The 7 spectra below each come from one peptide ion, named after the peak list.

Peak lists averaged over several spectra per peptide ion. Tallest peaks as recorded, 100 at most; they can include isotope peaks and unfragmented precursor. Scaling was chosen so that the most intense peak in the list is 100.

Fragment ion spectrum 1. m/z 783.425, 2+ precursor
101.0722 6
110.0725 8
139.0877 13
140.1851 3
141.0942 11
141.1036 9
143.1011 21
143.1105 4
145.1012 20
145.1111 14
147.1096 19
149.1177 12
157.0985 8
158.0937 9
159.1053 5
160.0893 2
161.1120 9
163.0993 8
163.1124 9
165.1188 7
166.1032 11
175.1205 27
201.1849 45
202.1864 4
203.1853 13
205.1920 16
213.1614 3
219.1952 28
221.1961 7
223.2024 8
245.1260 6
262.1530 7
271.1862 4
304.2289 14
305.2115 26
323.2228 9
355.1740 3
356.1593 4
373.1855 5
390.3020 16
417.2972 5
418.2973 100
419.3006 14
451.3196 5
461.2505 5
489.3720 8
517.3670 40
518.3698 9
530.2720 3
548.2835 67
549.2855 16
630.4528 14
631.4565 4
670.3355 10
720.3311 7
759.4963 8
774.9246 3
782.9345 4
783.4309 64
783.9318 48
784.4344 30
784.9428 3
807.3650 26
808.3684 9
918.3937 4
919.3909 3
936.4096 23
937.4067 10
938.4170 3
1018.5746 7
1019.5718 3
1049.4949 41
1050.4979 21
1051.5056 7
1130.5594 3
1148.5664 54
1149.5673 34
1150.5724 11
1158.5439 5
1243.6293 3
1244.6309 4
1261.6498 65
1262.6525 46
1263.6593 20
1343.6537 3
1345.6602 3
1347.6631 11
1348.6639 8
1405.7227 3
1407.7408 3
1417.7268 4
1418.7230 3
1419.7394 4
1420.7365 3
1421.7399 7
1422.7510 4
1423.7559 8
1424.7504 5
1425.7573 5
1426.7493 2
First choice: [iTRAQ8plex]-LVIESGDSAQSR
Conf.: 99%
Ion assignments: y(1) +R = 175.1205 | y(2) +S = 262.1530 | y(4) +AQ = 461.2505 | y(5) +S = 548.2835 | y(7) +GD = 720.3311 | y(8) +S = 807.3650 | y(9) +E = 936.4096 | y(10) +I = 1049.4949 | y(11) +V = 1148.5664 | b(1) +[iTRAQ8plex]-L = 418.2973 | b(2) +V = 517.3670 | b(3) +I = 630.4528 | b(4) +E = 759.4963 | b(7) +SGD = 1018.5746 | y(1)-NH3 = 158.0937 | y(2)-NH3 = 245.1260 | y(3)-NH3 = 373.1855 | y(5)-H2O = 530.2720 | y(9)-H2O = 918.3937 | y(11)-H2O = 1130.5594 | a(1) = 390.3020 | a(2) = 489.3720 | parent-NH3^2+ = 774.9246 | parent^2+ = 783.4309 | internal VI = 213.1614 | Q immonium = 101.0722 | cleaved tag = 305.2115 | b(1) 13C = 419.3006 | b(2) 13C = 518.3698 | y(5) 13C = 549.2855 | b(3) 13C = 631.4565 | parent^2+ 13C = 783.9318 | parent^2+ 13C2 = 784.4344 | parent^2+ 13C3 = 784.9428 | y(8) 13C = 808.3684 | y(9)-H2O 13C = 919.3909 | y(9) 13C = 937.4067 | y(9) 13C2 = 938.4170 | b(7) 13C = 1019.5718 | y(10) 13C = 1050.4979 | y(10) 13C2 = 1051.5056 | y(11) 13C = 1149.5673 | y(11) 13C2 = 1150.5724

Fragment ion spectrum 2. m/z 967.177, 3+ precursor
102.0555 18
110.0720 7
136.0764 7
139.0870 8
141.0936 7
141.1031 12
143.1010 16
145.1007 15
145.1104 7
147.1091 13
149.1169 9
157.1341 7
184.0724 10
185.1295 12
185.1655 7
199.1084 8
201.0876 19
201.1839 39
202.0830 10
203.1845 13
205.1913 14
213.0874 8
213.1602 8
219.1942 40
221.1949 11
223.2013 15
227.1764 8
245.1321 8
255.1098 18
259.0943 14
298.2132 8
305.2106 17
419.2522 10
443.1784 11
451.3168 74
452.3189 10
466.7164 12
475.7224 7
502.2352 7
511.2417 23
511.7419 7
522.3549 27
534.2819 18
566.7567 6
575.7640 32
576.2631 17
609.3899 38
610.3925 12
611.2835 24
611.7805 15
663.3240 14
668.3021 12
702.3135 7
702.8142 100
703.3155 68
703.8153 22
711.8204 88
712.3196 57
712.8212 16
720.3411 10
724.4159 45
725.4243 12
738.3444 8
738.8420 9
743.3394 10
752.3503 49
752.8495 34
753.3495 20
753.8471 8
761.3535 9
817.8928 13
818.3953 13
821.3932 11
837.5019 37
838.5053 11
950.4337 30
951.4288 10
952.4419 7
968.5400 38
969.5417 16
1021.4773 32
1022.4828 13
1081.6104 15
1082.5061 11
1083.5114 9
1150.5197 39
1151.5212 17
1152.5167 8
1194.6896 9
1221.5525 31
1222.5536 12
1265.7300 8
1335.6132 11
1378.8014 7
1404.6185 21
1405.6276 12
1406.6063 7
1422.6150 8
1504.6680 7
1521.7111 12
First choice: [iTRAQ8plex]-NDEGTEAEANSVIALLMLDSAK[iTRAQ8plex]
Conf.: 99%
Ion assignments: y(1) +K[iTRAQ8plex] = 451.3168 | y(2) +A = 522.3549 | y(3) +S = 609.3899 | y(4) +D = 724.4159 | y(5) +L = 837.5019 | y(7) +LM = 1081.6104 | y(8) +L = 1194.6896 | y(9) +A = 1265.7300 | y(10) +I = 1378.8014 | b(1) +[iTRAQ8plex]-N = 419.2522 | b(2) +D = 534.2819 | b(3) +E = 663.3240 | b(4) +G = 720.3411 | b(5) +T = 821.3932 | b(6) +E = 950.4337 | b(7) +A = 1021.4773 | b(8) +E = 1150.5197 | b(9) +A = 1221.5525 | b(10) +N = 1335.6132 | b(11) +S = 1422.6150 | b(12) +V = 1521.7111 | b(4)-H2O = 702.3135 | b(11)-H2O = 1404.6185 | b(12)-NH3 = 1504.6680 | internal IAL = 298.2132 | E immonium = 102.0555 | cleaved tag = 305.2106 | y(1) 13C = 452.3189 | y(3) 13C = 610.3925 | y(4) 13C = 725.4243 | y(5) 13C = 838.5053 | b(6) 13C = 951.4288 | b(6) 13C2 = 952.4419 | b(7) 13C = 1022.4828 | b(8) 13C = 1151.5212 | b(8) 13C2 = 1152.5167 | b(9) 13C = 1222.5536 | b(11)-H2O 13C = 1405.6276

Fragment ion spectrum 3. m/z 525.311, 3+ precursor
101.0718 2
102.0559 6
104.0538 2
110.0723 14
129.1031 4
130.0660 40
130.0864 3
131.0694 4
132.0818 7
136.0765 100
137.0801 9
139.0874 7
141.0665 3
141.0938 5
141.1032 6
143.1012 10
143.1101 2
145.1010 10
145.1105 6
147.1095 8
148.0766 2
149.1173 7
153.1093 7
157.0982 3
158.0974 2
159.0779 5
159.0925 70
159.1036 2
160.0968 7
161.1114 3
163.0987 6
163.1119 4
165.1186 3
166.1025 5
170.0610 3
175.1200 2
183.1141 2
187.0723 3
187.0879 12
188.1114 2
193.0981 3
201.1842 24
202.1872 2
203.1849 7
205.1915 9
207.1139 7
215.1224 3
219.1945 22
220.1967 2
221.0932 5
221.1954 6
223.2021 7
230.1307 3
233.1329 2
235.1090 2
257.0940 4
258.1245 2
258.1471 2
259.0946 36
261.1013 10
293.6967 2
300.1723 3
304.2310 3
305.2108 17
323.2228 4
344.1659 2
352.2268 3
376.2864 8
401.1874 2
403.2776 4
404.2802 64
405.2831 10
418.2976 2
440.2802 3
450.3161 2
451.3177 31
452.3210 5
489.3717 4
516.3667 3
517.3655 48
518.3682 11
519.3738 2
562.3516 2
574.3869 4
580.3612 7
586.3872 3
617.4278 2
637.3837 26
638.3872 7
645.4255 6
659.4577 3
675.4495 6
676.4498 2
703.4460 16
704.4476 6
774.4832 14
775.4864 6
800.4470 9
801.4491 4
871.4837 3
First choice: [iTRAQ8plex]-VIWAYGEK[iTRAQ8plex]
Conf.: 99%
Ion assignments: y(1) +K[iTRAQ8plex] = 451.3177 | y(2) +E = 580.3612 | y(3) +G = 637.3837 | y(4) +Y = 800.4470 | y(5) +A = 871.4837 | b(1) +[iTRAQ8plex]-V = 404.2802 | b(2) +I = 517.3655 | b(3) +W = 703.4460 | b(4) +A = 774.4832 | y(2)-H2O = 562.3516 | a(1) = 376.2864 | a(2) = 489.3717 | a(3) = 675.4495 | internal GE-CO = 159.0779 | internal GE = 187.0723 | internal YG-CO = 193.0981 | internal AY-CO = 207.1139 | internal YG = 221.0932 | internal WA-CO = 230.1307 | internal AY = 235.1090 | internal WA = 258.1245 | internal IW = 300.1723 | E immonium = 102.0559 | Y immonium = 136.0765 | W immonium = 159.0925 | cleaved tag = 305.2108 | Y immonium 13C = 137.0801 | W immonium 13C = 160.0968 | b(1) 13C = 405.2831 | y(1) 13C = 452.3210 | b(2) 13C = 518.3682 | b(2) 13C2 = 519.3738 | y(3) 13C = 638.3872 | a(3) 13C = 676.4498 | b(3) 13C = 704.4476 | b(4) 13C = 775.4864 | y(4) 13C = 801.4491

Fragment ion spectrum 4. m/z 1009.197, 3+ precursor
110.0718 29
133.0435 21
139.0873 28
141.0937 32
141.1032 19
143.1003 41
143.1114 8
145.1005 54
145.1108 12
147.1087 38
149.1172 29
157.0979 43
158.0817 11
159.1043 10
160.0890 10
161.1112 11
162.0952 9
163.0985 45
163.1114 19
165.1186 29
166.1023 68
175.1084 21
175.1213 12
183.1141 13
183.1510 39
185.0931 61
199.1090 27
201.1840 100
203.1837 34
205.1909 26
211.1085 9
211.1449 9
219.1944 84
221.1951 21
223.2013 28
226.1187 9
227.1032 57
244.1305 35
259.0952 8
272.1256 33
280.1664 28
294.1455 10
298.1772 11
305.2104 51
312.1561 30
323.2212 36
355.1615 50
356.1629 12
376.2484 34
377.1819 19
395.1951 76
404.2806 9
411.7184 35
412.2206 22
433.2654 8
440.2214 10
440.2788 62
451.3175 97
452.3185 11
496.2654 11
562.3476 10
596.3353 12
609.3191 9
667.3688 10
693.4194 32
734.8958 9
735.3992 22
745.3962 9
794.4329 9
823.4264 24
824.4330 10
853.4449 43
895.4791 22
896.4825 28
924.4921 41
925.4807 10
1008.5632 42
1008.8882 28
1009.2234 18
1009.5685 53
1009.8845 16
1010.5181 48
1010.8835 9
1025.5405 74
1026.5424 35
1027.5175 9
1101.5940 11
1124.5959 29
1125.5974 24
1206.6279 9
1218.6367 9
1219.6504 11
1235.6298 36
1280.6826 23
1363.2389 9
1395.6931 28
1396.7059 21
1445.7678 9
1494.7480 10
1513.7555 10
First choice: [iTRAQ8plex]-Q[Gln->pyro-Glu]VTTPEQYPLSVN[Deamidated]GVVTAC[Carbamidomethyl]NQK[iTRAQ8plex]
Conf.: 99%
Ion assignments: y(1) +K[iTRAQ8plex] = 451.3175 | y(3) +NQ = 693.4194 | y(4) +C[Carbamidomethyl] = 853.4449 | y(5) +A = 924.4921 | y(6) +T = 1025.5405 | y(7) +V = 1124.5959 | y(9) +GV = 1280.6826 | y(10) +N[Deamidated] = 1395.6931 | y(11) +V = 1494.7480 | y(14)^2+ +PLS = 896.4825 | y(2)-NH3 = 562.3476 | y(8)-NH3 = 1206.6279 | b(6)-H2O = 925.4807 | b(11)-H2O = 1513.7555 | C(cam) immonium = 133.0435 | cleaved tag = 305.2104 | y(1) 13C = 452.3185 | y(6) 13C = 1026.5424 | y(7) 13C = 1125.5974 | y(10) 13C = 1396.7059

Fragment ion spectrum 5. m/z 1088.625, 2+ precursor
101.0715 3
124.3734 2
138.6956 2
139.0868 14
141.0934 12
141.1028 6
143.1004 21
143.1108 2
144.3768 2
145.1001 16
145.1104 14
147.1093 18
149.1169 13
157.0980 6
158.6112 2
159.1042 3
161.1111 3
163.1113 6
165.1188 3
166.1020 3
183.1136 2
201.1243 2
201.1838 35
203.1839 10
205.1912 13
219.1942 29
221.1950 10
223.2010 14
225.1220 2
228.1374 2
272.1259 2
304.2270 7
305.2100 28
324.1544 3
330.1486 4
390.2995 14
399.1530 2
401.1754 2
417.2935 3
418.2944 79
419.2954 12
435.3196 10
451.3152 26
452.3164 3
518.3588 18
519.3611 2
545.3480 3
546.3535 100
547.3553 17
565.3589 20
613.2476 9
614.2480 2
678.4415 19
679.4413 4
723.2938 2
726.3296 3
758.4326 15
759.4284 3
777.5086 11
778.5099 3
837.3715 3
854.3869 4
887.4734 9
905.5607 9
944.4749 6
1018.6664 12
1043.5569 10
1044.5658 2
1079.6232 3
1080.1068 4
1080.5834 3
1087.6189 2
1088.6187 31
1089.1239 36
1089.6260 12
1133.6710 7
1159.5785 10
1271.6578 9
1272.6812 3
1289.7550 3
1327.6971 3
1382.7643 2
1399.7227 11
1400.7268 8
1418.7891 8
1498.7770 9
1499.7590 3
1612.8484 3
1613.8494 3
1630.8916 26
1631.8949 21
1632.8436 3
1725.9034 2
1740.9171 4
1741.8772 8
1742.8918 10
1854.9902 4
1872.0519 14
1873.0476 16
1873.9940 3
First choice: [iTRAQ8plex]-LQPDEGVDIQVLNK[iTRAQ8plex]
Conf.: 99%
Ion assignments: y(1) +K[iTRAQ8plex] = 451.3152 | y(2) +N = 565.3589 | y(3) +L = 678.4415 | y(4) +V = 777.5086 | y(5) +Q = 905.5607 | y(6) +I = 1018.6664 | y(7) +D = 1133.6710 | y(9) +GV = 1289.7550 | y(10) +E = 1418.7891 | y(12) +PD = 1630.8916 | b(1) +[iTRAQ8plex]-L = 418.2944 | b(2) +Q = 546.3535 | b(4) +PD = 758.4326 | b(5) +E = 887.4734 | b(6) +G = 944.4749 | b(7) +V = 1043.5569 | b(9) +DI = 1271.6578 | b(10) +Q = 1399.7227 | b(11) +V = 1498.7770 | b(13) +LN = 1725.9034 | y(12)-H2O = 1612.8484 | y(13)-H2O = 1740.9171 | y(13)-NH3 = 1741.8772 | a(1) = 390.2995 | a(2) = 518.3588 | parent-H2O^2+ = 1079.6232 | parent-NH3^2+ = 1080.1068 | parent^2+ = 1088.6187 | internal GV = 157.0980 | internal GVD = 272.1259 | internal PDEG = 399.1530 | internal PDEGVD = 613.2476 | Q immonium = 101.0715 | cleaved tag = 305.2100 | b(1) 13C = 419.2954 | y(1) 13C = 452.3164 | a(2) 13C = 519.3611 | b(2) 13C = 547.3553 | internal PDEGVD 13C = 614.2480 | y(3) 13C = 679.4413 | b(4) 13C = 759.4284 | y(4) 13C = 778.5099 | b(7) 13C = 1044.5658 | parent^2+ 13C = 1089.1239 | parent^2+ 13C2 = 1089.6260 | b(9) 13C = 1272.6812 | b(10) 13C = 1400.7268 | b(11) 13C = 1499.7590 | y(12)-H2O 13C = 1613.8494 | y(12) 13C = 1631.8949 | y(13)-NH3 13C = 1742.8918

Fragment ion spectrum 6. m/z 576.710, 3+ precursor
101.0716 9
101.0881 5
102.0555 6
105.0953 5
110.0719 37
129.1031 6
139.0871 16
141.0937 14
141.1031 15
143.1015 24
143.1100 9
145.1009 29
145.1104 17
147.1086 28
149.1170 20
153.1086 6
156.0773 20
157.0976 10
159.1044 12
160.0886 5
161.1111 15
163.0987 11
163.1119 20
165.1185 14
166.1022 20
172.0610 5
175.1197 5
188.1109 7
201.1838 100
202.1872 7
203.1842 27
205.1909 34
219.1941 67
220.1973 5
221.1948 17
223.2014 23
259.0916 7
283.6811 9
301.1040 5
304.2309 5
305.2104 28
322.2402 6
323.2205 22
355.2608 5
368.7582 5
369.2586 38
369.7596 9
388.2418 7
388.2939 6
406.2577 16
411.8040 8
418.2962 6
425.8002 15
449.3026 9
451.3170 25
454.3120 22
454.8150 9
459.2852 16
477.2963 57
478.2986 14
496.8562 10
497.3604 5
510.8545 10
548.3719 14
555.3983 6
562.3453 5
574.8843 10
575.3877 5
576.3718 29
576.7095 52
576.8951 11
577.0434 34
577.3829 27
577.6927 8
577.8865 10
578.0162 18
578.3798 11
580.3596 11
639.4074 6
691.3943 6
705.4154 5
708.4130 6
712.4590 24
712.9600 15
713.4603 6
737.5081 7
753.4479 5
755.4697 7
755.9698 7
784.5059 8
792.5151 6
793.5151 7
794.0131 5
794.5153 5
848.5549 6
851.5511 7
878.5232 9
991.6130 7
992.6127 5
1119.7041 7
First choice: [iTRAQ8plex]-K[iTRAQ8plex]LGLQEK[iTRAQ8plex]
Conf.: 90%
Ion assignments: y(1) +K[iTRAQ8plex] = 451.3170 | y(2) +E = 580.3596 | y(3) +Q = 708.4130 | y(5) +GL = 878.5232 | y(6) +L = 991.6130 | b(1) +[iTRAQ8plex]-K[iTRAQ8plex] = 737.5081 | b(1)^2+ = 369.2586 | b(2)^2+ +L = 425.8002 | b(3)^2+ +G = 454.3120 | b(4)^2+ +L = 510.8545 | b(5)^2+ +Q = 574.8843 | b(6)^2+ +E = 639.4074 | y(2)-H2O = 562.3453 | y(3)-NH3 = 691.3943 | parent^3+ = 576.7095 | Q immonium = 101.0716 | E immonium = 102.0555 | cleaved tag = 305.2104 | b(1)^2+ 13C = 369.7596 | b(3)^2+ 13C = 454.8150 | b(5)^2+ 13C = 575.3877 | parent^3+ 13C = 577.0434 | parent^3+ 13C2 = 577.3829 | y(6) 13C = 992.6127

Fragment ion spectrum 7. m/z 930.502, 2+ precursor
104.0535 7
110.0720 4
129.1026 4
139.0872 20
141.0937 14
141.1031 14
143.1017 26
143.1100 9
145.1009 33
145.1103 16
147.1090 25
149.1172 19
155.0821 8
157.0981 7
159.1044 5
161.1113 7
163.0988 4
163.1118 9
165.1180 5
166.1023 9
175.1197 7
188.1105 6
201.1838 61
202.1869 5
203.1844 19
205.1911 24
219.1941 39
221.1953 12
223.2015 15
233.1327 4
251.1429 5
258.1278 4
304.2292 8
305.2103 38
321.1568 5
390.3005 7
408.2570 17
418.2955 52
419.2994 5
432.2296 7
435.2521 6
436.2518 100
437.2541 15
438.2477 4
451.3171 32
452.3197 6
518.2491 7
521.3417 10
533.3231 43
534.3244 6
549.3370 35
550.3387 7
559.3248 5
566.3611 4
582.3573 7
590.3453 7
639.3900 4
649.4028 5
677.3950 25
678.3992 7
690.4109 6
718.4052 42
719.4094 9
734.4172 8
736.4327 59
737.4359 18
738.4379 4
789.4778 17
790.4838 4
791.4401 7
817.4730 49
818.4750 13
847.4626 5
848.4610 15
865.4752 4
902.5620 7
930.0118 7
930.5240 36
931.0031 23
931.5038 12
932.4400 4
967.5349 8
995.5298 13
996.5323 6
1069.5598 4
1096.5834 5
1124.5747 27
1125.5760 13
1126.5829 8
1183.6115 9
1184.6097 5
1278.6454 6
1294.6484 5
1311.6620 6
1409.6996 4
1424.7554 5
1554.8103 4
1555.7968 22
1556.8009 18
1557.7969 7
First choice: [iTRAQ8plex]-MIQGGGFEPGMK[iTRAQ8plex]
Conf.: 99%
Ion assignments: y(1) +K[iTRAQ8plex] = 451.3171 | y(2) +M = 582.3573 | y(3) +G = 639.3900 | y(4) +P = 736.4327 | y(5) +E = 865.4752 | y(7) +GF = 1069.5598 | y(9) +GG = 1183.6115 | y(10) +Q = 1311.6620 | y(11) +I = 1424.7554 | b(1) +[iTRAQ8plex]-M = 436.2518 | b(2) +I = 549.3370 | b(3) +Q = 677.3950 | b(4) +G = 734.4172 | b(5) +G = 791.4401 | b(6) +G = 848.4610 | b(7) +F = 995.5298 | b(8) +E = 1124.5747 | b(10) +PG = 1278.6454 | b(11) +M = 1409.6996 | y(5)-H2O = 847.4626 | y(10)-NH3 = 1294.6484 | a(1) = 408.2570 | a(2) = 521.3417 | a(3) = 649.4028 | a(7) = 967.5349 | a(8) = 1096.5834 | M immonium = 104.0535 | cleaved tag = 305.2103 | b(1) 13C = 437.2541 | y(1) 13C = 452.3197 | b(2) 13C = 550.3387 | b(3) 13C = 678.3992 | y(4) 13C = 737.4359 | y(4) 13C2 = 738.4379 | b(7) 13C = 996.5323 | b(8) 13C = 1125.5760 | b(8) 13C2 = 1126.5829 | y(9) 13C = 1184.6097

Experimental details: Origin (species): Escherichia coli. Note that fragmentation was by HCD.